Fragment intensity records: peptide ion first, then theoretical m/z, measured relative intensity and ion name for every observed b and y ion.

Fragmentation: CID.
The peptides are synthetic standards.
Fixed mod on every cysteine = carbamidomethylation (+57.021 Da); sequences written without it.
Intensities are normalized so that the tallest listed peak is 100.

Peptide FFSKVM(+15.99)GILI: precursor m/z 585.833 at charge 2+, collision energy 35
245.1860 42 y2
295.1441 9 b2
358.2700 4 y3
382.1761 3 b3
395.2488 2 y7++
407.2018 2 b7++
415.2915 5 y4
463.7439 32 b8++
510.2711 7 b4
512.2990 15 y9++
520.2859 100 b9++
562.3269 29 y5
609.3395 8 b5
661.3953 3 y6
756.3749 11 b6
789.4903 4 y7
813.3964 2 b7
876.5223 44 y8
926.4804 64 b8
1023.5907 1 y9
1039.5645 18 b9

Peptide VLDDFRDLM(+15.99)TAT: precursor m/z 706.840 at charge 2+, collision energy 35
213.1598 2 b2
292.1503 4 y3
328.1867 3 b3
439.1857 4 y4
443.2137 4 b4
552.2698 3 y5
561.2684 6 b9++
600.7637 1 y10++
611.7922 26 b10++
647.3108 100 b11++
657.3057 2 y11++
667.2967 6 y6
746.3832 11 b6
823.3978 5 y7
861.4101 5 b7
970.4662 6 y8
974.4942 20 b8
1085.4932 3 y9
1121.5295 38 b9
1200.5201 14 y10
1222.5773 9 b10
1293.6144 2 b11

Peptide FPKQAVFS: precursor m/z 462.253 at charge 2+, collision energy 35
245.1284 3 b2
253.1183 54 y2
286.6632 2 b5++
336.1974 11 b6++
352.1867 2 y3
373.2234 5 b3
388.7187 21 y7++
409.7316 72 b7++
423.2238 4 y4
501.2820 4 b4
572.3191 7 b5
671.3875 100 b6
679.3774 10 y6
776.4301 4 y7
818.4559 15 b7

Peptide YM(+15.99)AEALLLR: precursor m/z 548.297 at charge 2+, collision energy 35
175.1190 6 y1
257.6892 1 y4++
288.2030 9 y2
311.1060 28 b2
382.1431 8 b3
401.2871 13 y3
466.7653 9 y8++
511.1857 11 b4
514.3712 13 y4
582.2228 4 b5
585.4083 12 y5
695.3069 7 b6
714.4509 19 y6
785.4880 100 y7
808.3909 6 b7
921.4750 4 b8
932.5234 3 y8

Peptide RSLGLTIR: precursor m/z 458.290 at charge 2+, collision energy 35
175.1190 18 y1
244.1404 1 b2
288.2030 4 y2
314.6925 1 b6++
357.2245 2 b3
371.2345 2 b7++
380.2398 100 y7++
389.2507 1 y3
414.2459 4 b4
502.3347 2 y4
527.3300 6 b5
559.3562 4 y5
628.3777 14 b6
672.4403 7 y6
741.4617 17 b7
759.4723 14 y7